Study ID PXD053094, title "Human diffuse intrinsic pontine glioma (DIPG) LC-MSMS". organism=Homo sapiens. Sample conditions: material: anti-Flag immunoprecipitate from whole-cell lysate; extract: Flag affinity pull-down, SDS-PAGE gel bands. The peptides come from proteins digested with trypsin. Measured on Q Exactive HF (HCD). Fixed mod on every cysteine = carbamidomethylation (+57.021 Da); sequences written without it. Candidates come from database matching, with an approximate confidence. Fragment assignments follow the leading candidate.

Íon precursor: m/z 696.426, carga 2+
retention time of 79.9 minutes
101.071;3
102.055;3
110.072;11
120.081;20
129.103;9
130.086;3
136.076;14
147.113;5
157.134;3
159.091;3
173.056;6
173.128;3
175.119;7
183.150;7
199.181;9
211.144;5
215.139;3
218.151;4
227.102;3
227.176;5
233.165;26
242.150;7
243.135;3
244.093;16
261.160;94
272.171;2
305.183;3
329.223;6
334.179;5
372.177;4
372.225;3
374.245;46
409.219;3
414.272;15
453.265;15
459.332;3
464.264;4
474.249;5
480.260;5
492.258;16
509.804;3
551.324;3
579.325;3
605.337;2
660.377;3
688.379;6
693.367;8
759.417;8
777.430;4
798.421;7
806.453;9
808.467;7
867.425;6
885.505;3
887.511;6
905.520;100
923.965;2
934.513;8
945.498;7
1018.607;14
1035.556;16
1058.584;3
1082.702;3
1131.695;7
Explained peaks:
147.113,y(1)
218.151,y(2)
414.272,y(4)
808.467,y(8)
905.520,y(9)
453.265,y(9)++
1018.607,y(10)
509.804,y(10)++
1131.695,y(11)
261.160,b(2)
374.245,b(3)
129.103,y(1)-H2O
130.086,y(1)-NH3
887.511,y(9)-H2O
233.165,a(2)
183.150,int. IP-CO
199.181,int. LI-CO
211.144,int. IP
227.176,int. LI
492.258,int. PLGSH
110.072,immonium H
120.081,immonium F
Candidate sequences:
* FLIIPLGSHPVAK (very high)
Modifications: none
Explained intensity: 66%
Backbone bonds with an ion: 7 of 12
Protein: Phosphofurin acidic cluster sorting protein 1 (PACS1, Q6VY07)
Residues: 659-671
Protein's organism: Homo sapiens